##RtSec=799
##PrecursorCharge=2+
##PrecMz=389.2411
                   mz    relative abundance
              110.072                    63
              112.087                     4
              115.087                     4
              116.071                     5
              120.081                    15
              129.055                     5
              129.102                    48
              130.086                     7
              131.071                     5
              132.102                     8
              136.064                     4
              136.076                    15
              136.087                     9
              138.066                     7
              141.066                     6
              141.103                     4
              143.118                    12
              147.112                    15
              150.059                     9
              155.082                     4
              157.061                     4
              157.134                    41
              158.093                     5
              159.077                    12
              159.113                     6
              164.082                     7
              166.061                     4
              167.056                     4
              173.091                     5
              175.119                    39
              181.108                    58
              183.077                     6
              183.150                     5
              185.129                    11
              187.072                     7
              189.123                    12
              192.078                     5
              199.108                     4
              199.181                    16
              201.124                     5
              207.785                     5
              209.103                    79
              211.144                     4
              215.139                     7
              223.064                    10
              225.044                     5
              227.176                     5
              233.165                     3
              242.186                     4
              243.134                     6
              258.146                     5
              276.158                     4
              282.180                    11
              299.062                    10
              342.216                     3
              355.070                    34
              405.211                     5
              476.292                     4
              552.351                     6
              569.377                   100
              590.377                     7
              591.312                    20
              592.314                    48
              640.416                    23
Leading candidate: HAPLAIR
Posterior probability: 0.60
Neutral mass: 776.468 Da
Ions assigned: H immonium = 110.072 | R-NH3 immonium = 112.087 | internal LA-CO = 157.134 | y1-NH3 = 158.093 | y1 = 175.119 | a2 = 181.108 | internal PL-CO = 183.150 | internal LA = 185.129 | b2 = 209.103 | internal PL = 211.144 | internal APL = 282.180 | y3-NH3 = 342.216 | y5-NH3 = 552.351 | y5 = 569.377 | y6 = 640.416

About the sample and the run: The sample was digested using trypsin. Recorded with HCD fragmentation (instrument: Q Exactive).